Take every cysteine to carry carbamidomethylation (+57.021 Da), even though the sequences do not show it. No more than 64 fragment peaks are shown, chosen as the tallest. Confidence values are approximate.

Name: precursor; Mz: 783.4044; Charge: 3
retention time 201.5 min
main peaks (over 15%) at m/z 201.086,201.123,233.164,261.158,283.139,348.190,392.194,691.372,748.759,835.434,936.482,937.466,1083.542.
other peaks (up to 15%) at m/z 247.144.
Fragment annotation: 201.086 (AE internal); 201.123 (LS internal); 233.164 (a2); 247.144 (FV internal); 261.158 (b2); 283.139 (PGQ internal); 348.190 (b3); 392.194 (PFF internal); 691.372 (y6); 835.434 (y8); 936.482 (y9); 1083.542 (y10)
Candidates: {"FLSQPFFVAEVFTGSPGQYVK": 0.90}
Modifications: none | Error: +1.1 ppm | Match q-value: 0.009 | Neutral mass: 2347.191 Da | Residues the ladder does not order: F1-L2, Q4-V11, G14-S15, P16-K21

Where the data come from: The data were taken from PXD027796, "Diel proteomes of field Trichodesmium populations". Sample conditions: organism: Trichodesmium; material: colonies of mixed morphology; setting: open ocean surface, subtropical Atlantic; extract: SDS protein extract, tryptic digest. For digestion, trypsin was used. Instrument | Q Exactive HF.